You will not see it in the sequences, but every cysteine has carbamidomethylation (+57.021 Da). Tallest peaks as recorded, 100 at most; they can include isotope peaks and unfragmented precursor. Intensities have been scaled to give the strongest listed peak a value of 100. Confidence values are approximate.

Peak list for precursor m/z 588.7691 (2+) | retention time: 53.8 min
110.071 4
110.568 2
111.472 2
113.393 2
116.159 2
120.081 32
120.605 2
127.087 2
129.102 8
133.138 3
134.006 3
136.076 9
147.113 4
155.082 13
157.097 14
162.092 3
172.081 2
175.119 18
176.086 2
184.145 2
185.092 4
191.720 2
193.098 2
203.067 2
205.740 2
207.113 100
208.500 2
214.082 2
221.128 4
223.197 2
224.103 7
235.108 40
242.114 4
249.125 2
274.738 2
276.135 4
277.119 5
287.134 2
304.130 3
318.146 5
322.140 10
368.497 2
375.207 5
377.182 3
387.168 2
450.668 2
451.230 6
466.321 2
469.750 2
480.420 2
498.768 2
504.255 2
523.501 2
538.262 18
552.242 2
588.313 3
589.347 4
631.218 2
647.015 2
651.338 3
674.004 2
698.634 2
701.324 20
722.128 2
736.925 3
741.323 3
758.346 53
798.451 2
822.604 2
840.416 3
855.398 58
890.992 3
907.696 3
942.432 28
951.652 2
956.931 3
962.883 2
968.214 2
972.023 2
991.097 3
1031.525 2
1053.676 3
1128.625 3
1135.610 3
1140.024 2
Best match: SFSPGYSFER
Estimated probability: 99%
Modifications: none | Molecular formula: C54H73N13O17 | Mass error: -0.9 ppm | Protein match: UDP-glucuronosyltransferase 2B10 (UGT2B10, P36537) | Taxon: Homo sapiens | Observed mass: 1175.524 Da | Order taken from the database: S1-F2, F8-E9
Fragment assignments: [(207.113, "a(2)"), (855.398, "y(7)"), (758.346, "y(6)"), (235.108, "b(2)"), (120.081, "Imm-F"), (942.432, "y(8)"), (701.324, "y(5)"), (175.119, "y(1)"), (538.262, "y(4)"), (157.097, "internal SP-CO"), (155.082, "internal PG"), (322.140, "b(3)"), (136.076, "Imm-Y"), (224.103, "internal SPG-H2O"), (451.230, "y(3)"), (277.119, "internal FE"), (318.146, "internal PGY"), (185.092, "internal SP"), (242.114, "internal SPG"), (741.323, "y(6)-NH3"), (304.130, "b(3)-H2O"), (249.125, "internal FE-CO"), (552.242, "internal PGYSF"), (287.134, "y(2)-NH3"), (127.087, "internal PG-CO")]

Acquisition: Organism: Homo sapiens. Recorded for this sample: clinical group: histologically normal; time: adult; material: liver; extract: basic reversed-phase peptide fractionation; method: basic reversed-phase fractionation, LTQ Orbitrap Elite; fraction: 09. Fragment ions were generated by HCD.